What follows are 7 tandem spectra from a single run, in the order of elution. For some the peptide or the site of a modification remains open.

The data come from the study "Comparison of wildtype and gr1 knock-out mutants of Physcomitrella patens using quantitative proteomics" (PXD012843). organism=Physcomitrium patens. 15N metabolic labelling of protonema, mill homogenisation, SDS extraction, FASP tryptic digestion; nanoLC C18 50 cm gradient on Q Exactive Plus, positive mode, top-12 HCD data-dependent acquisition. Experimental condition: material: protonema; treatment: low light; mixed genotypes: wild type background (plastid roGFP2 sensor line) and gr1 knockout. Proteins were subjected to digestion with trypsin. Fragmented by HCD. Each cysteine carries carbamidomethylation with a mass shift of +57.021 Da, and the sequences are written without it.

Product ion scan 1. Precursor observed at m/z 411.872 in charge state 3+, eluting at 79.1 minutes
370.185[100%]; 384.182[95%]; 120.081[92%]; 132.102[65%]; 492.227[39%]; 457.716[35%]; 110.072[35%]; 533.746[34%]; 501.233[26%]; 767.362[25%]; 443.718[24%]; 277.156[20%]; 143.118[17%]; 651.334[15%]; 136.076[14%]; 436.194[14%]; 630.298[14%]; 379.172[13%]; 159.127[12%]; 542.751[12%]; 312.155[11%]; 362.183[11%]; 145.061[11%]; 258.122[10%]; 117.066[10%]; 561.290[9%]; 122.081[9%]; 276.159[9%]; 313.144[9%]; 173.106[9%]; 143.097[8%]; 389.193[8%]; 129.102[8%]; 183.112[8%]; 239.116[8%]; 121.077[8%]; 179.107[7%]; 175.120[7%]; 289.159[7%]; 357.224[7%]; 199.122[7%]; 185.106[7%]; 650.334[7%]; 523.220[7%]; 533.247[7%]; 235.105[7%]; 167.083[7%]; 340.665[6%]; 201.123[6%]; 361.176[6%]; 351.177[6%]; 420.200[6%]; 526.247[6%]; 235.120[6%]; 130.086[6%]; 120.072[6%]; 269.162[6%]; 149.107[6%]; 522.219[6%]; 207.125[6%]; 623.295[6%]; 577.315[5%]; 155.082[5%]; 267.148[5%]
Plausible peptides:
  SGPHGPPHFSTL	99%
Molecular formula: C56H80N16O16
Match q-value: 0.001
Fragment annotation:
370.185[100%] [none]; 384.182[95%] [b8(2+)]; 120.081[92%] [imm F]; 132.102[65%] [y1]; 492.227[39%] [b10-18(2+)]; 457.716[35%] [b9(2+)]; 110.072[35%] [imm H]; 533.746[34%] [none]; 501.233[26%] [b10(2+)]; 767.362[25%] [b8]; 443.718[24%] [none]; 277.156[20%] [none]; 143.118[17%] [none]; 651.334[15%] [none]; 136.076[14%] [none]; 436.194[14%] [b5]; 630.298[14%] [b7]; 379.172[13%] [b4]; 159.127[12%] [none]; 542.751[12%] [b11-18(2+)]; 312.155[11%] [none]; 362.183[11%] [none]; 145.061[11%] [b2]; 258.122[10%] [b6-18(2+)]; 117.066[10%] [a2]; 561.290[9%] [none]; 122.081[9%] [none]; 276.159[9%] [none]; 313.144[9%] [none]; 173.106[9%] [none]; 143.097[8%] [none]; 389.193[8%] [int PHGP]; 129.102[8%] [none]; 183.112[8%] [none]; 239.116[8%] [none]; 121.077[8%] [none]; 179.107[7%] [none]; 175.120[7%] [none]; 289.159[7%] [none]; 357.224[7%] [none]; 199.122[7%] [none]; 185.106[7%] [none]; 650.334[7%] [none]; 523.220[7%] [none]; 533.247[7%] [b6]; 235.105[7%] [int FS]; 167.083[7%] [none]; 340.665[6%] [none]; 201.123[6%] [none]; 361.176[6%] [none]; 351.177[6%] [a4]; 420.200[6%] [none]; 526.247[6%] [none]; 235.120[6%] [int PH]; 130.086[6%] [none]; 120.072[6%] [none]; 269.162[6%] [none]; 149.107[6%] [none]; 522.219[6%] [none]; 207.125[6%] [int PH-28]; 623.295[6%] [none]; 577.315[5%] [none]; 155.082[5%] [int GP]; 267.148[5%] [none]

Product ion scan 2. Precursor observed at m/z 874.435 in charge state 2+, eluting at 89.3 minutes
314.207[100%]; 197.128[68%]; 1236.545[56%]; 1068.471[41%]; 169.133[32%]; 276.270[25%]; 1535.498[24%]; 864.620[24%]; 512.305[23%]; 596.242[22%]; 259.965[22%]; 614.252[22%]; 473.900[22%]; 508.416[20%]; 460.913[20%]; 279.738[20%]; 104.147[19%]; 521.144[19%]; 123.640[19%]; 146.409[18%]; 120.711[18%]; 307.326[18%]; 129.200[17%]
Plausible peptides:
  NSSHSTPQSAAPAPTPVV	60%
Fragment annotation:
314.207[100%] [y3]; 197.128[68%] [none]; 1236.545[56%] [b13]; 1068.471[41%] [b11]; 169.133[32%] [none]; 276.270[25%] [none]; 1535.498[24%] [none]; 864.620[24%] [none]; 512.305[23%] [y5]; 596.242[22%] [b6-18]; 259.965[22%] [none]; 614.252[22%] [b6]; 473.900[22%] [none]; 508.416[20%] [none]; 460.913[20%] [none]; 279.738[20%] [none]; 104.147[19%] [none]; 521.144[19%] [none]; 123.640[19%] [none]; 146.409[18%] [none]; 120.711[18%] [none]; 307.326[18%] [none]; 129.200[17%] [none]

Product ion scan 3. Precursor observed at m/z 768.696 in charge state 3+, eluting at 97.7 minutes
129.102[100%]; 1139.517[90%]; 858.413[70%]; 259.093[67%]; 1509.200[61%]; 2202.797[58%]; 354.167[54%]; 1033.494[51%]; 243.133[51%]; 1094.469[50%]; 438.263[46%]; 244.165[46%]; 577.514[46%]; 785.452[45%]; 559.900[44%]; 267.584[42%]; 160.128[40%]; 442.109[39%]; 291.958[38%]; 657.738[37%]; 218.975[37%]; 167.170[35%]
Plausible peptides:
  EELESIGDYKPSGGGGDSSPPPK as its M+1 isotope	60%
Fragment annotation:
129.102[100%] [y1-18]; 1139.517[90%] [y13]; 858.413[70%] [y18(2+)]; 259.093[67%] [b2]; 1509.200[61%] [none]; 2202.797[58%] [none]; 354.167[54%] [b3-18]; 1033.494[51%] [none]; 243.133[51%] [none]; 1094.469[50%] [none]; 438.263[46%] [y4]; 244.165[46%] [y2]; 577.514[46%] [none]; 785.452[45%] [none]; 559.900[44%] [none]; 267.584[42%] [none]; 160.128[40%] [none]; 442.109[39%] [none]; 291.958[38%] [none]; 657.738[37%] [none]; 218.975[37%] [none]; 167.170[35%] [none]

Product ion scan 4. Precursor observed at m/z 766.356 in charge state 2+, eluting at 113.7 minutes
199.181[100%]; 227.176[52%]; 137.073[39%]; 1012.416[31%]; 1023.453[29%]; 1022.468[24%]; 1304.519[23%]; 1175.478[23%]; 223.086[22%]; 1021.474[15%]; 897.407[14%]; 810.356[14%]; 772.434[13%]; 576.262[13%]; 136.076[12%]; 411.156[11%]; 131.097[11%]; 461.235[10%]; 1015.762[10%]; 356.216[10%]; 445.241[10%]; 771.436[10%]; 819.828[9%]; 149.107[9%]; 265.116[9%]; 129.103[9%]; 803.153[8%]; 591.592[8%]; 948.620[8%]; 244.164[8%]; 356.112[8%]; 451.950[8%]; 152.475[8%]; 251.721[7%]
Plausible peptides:
  LIEYDSSFDDAQK as its M+1 isotope	99%
Molecular formula: C67H99N15O26
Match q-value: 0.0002
Fragment annotation:
199.181[100%] [a2]; 227.176[52%] [b2]; 137.073[39%] [none]; 1012.416[31%] [y9]; 1023.453[29%] [none]; 1022.468[24%] [none]; 1304.519[23%] [y11]; 1175.478[23%] [y10]; 223.086[22%] [none]; 1021.474[15%] [none]; 897.407[14%] [y8]; 810.356[14%] [y7]; 772.434[13%] [none]; 576.262[13%] [y5]; 136.076[12%] [imm Y]; 411.156[11%] [none]; 131.097[11%] [none]; 461.235[10%] [y4]; 1015.762[10%] [none]; 356.216[10%] [b3]; 445.241[10%] [none]; 771.436[10%] [none]; 819.828[9%] [none]; 149.107[9%] [none]; 265.116[9%] [none]; 129.103[9%] [y1-18]; 803.153[8%] [none]; 591.592[8%] [none]; 948.620[8%] [none]; 244.164[8%] [none]; 356.112[8%] [none]; 451.950[8%] [none]; 152.475[8%] [none]; 251.721[7%] [none]

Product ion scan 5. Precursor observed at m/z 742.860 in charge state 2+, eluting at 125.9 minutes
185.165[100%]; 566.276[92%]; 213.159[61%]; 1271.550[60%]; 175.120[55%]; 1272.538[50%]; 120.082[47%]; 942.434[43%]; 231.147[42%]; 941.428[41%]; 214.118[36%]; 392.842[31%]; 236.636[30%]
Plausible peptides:
  VLDQSFNNPYMR as its M+1 isotope	85%
Molecular formula: C65H98N18O20S
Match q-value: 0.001
Fragment annotation:
185.165[100%] [a2]; 566.276[92%] [y4]; 213.159[61%] [b2]; 1271.550[60%] [y10]; 175.120[55%] [y1]; 1272.538[50%] [none]; 120.082[47%] [imm F]; 942.434[43%] [y7 13C]; 231.147[42%] [none]; 941.428[41%] [y7]; 214.118[36%] [none]; 392.842[31%] [none]; 236.636[30%] [none]

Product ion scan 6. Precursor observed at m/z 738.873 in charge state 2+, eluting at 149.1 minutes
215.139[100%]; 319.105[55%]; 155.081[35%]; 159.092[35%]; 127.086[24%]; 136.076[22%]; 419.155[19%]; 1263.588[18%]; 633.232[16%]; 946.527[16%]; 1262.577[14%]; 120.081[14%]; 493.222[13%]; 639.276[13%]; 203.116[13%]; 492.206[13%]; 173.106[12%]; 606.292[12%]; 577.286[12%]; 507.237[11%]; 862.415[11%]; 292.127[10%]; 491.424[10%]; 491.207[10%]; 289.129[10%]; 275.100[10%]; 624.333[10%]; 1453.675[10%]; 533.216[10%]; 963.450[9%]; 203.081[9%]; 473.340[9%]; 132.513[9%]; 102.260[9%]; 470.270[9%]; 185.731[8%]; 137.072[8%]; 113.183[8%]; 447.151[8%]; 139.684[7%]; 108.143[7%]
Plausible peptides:
  GPLENLSDHLADPV	75%
Fragment annotation:
215.139[100%] [y2]; 319.105[55%] [none]; 155.081[35%] [b2]; 159.092[35%] [none]; 127.086[24%] [a2]; 136.076[22%] [none]; 419.155[19%] [none]; 1263.588[18%] [none]; 633.232[16%] [none]; 946.527[16%] [none]; 1262.577[14%] [none]; 120.081[14%] [none]; 493.222[13%] [none]; 639.276[13%] [none]; 203.116[13%] [none]; 492.206[13%] [none]; 173.106[12%] [none]; 606.292[12%] [none]; 577.286[12%] [none]; 507.237[11%] [none]; 862.415[11%] [none]; 292.127[10%] [none]; 491.424[10%] [none]; 491.207[10%] [none]; 289.129[10%] [none]; 275.100[10%] [none]; 624.333[10%] [b6]; 1453.675[10%] [none]; 533.216[10%] [none]; 963.450[9%] [b9]; 203.081[9%] [none]; 473.340[9%] [none]; 132.513[9%] [none]; 102.260[9%] [none]; 470.270[9%] [none]; 185.731[8%] [none]; 137.072[8%] [b2-18]; 113.183[8%] [none]; 447.151[8%] [none]; 139.684[7%] [none]; 108.143[7%] [none]

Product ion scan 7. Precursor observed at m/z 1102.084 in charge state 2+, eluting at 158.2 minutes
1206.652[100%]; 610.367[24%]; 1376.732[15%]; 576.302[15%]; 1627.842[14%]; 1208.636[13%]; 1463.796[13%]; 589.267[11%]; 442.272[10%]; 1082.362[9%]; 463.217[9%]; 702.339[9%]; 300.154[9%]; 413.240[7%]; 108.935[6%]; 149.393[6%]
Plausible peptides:
  AVEYLYSGIPEAAEVPAPVAR as its M+1 isotope	90%
Molecular formula: C101H156N24O31
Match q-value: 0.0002
Fragment annotation:
1206.652[100%] [y12]; 610.367[24%] [y6]; 1376.732[15%] [y14]; 576.302[15%] [b5]; 1627.842[14%] [none]; 1208.636[13%] [none]; 1463.796[13%] [y15]; 589.267[11%] [none]; 442.272[10%] [y4]; 1082.362[9%] [none]; 463.217[9%] [b4]; 702.339[9%] [none]; 300.154[9%] [b3]; 413.240[7%] [none]; 108.935[6%] [none]; 149.393[6%] [none]